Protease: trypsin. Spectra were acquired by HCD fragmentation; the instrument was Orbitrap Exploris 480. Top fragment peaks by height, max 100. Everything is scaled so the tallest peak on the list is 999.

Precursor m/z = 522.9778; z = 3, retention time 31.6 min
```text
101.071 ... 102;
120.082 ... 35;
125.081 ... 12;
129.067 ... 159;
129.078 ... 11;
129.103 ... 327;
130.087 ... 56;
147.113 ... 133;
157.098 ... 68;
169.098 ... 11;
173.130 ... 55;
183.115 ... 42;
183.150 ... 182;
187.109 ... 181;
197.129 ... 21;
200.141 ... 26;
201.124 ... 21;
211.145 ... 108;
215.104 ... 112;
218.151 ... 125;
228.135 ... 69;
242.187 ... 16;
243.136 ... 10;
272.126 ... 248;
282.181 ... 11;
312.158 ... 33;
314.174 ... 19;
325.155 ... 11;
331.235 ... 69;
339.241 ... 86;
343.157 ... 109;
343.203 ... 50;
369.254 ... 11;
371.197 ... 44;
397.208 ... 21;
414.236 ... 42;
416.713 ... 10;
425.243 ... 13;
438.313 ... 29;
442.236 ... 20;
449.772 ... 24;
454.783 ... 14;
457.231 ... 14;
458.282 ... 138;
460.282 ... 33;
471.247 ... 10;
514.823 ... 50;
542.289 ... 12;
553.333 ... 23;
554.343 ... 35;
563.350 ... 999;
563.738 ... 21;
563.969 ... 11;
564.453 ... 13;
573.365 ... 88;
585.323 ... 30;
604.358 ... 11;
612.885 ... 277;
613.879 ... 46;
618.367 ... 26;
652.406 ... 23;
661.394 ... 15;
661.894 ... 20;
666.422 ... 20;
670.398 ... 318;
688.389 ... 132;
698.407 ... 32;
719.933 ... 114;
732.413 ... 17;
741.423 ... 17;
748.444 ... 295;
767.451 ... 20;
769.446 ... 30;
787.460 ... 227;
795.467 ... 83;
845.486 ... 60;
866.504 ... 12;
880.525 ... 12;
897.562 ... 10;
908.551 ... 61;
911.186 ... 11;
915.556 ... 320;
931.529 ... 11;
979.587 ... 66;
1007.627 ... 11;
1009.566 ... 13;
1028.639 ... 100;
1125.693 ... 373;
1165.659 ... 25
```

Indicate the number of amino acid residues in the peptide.
15 amino acid residues.

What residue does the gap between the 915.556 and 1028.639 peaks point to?
A gap of 113.083 fits leucine or isoleucine (L/I), residue mass 113.084.

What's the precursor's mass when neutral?
1565.912 Da, found by subtracting 1.00728 from the m/z and multiplying the difference by 3.

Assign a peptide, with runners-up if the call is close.
AGVDVPIKVDLELAK
Conf.: secure, 99%

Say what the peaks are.
ion	m/z
a2	101.071
b2	129.067
y1-H2O	129.103
y1-NH3	130.087
y1	147.113
int GV	157.098
int PI-CO	183.150
int VD-CO	187.109
int VP	197.129
a3	200.141
y2-NH3	201.124
int PI	211.145
int VD	215.104
y2	218.151
b3	228.135
int IK	242.187
int LE	243.136
int GVD	272.126
int DVP	312.158
int VDV	314.174
b4-H2O	325.155
y3	331.235
int PIK	339.241
int GVDV	371.197
a5	414.236
int DVPI	425.243
int VPIK	438.313
b5	442.236
y8-NH3 2+	449.772
int VDLE	457.231
y8 2+	458.282
y4	460.282
int DLEL	471.247
y9 2+	514.823
int PIKVD	553.333
y10-H2O 2+	554.343
y10 2+	563.350
y5	573.365
y11 2+	612.885
y12-H2O 2+	661.394
y12-H2O 2+ iso1	661.894
int PIKVDL	666.422
y12 2+	670.398
y6	688.389
y13 2+	719.933
y14 2+	748.444
y7-H2O	769.446
y7	787.460
y8	915.556
y9	1028.639
y10	1125.693

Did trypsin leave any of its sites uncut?
It contains 1, located after K8.